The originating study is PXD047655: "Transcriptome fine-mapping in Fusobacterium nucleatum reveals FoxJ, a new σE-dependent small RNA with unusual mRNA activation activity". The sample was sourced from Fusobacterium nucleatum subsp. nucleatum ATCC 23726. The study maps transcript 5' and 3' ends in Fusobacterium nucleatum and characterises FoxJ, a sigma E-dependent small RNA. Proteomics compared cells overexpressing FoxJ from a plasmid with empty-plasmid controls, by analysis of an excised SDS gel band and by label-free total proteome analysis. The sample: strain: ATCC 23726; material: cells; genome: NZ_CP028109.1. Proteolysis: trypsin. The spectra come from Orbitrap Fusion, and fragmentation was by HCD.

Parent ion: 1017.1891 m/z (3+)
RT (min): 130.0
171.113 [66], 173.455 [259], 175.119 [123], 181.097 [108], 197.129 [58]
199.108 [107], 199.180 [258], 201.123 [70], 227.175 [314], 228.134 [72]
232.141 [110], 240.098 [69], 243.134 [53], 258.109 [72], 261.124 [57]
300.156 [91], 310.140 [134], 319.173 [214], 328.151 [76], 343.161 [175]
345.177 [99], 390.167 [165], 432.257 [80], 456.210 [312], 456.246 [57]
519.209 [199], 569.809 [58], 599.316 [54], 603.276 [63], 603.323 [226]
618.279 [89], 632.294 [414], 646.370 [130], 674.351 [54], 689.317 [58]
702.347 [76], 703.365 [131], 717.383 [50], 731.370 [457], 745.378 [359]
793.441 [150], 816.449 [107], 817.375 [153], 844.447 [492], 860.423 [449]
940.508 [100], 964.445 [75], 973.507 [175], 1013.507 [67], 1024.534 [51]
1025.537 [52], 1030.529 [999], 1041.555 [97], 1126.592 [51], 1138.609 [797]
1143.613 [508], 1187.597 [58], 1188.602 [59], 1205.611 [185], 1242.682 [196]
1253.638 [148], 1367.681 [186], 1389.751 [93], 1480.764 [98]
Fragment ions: 175.119: y1; 232.141: y2; 319.173: y3; 432.257: y4; 603.323: y6; 860.423: y8; 973.507: y9; 1030.529: y10; 1143.613: y11; 1242.682: y12; 1389.751: y13; 197.129: b2; 618.279: b5; 844.447: b7; 1205.611: b10; 1013.507: y10-NH3; 1126.592: y11-NH3; 1024.534: b9-H2O; 1187.597: b10-H2O; 816.449: a7; 171.113: internal LG; 181.097: internal PT-H2O; 199.108: internal PT; 199.180: internal LI-CO; 201.123: internal IS; 227.175: internal LI; 228.134: internal NI; 240.098: internal EQ-H2O; 243.134: internal EL; 258.109: internal EQ; 261.124: internal PY; 300.156: internal GIE; 310.140: internal PTE-H2O; 328.151: internal PTE; 390.167: internal PYE; 456.210: internal PTEQ; 519.209: internal PYEE; 603.276: internal PTEQF; 632.294: internal PYEEL; 689.317: internal PTYPTE; 702.347: internal PTEQFV; 745.378: internal PYEELI; 1025.537: b9-H2O isotope; 1188.602: b10-H2O isotope
Top candidate: VPYEELIPTYPTEQFVLGIEQGNISGR
Est. probability: 99%
Calculated monoisotopic mass: 3048.5444 Da; Share of listed intensity explained: 70%; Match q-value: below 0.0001; From protein: Transcription termination factor Rho (rho, Q8RG42); Protein positions: 123-149; Organism: Fusobacterium nucleatum; Residues whose order the peaks leave open: V1-P2, Y3-E5, P8-Y10, P11-Q14, E20-Q21, G22-N23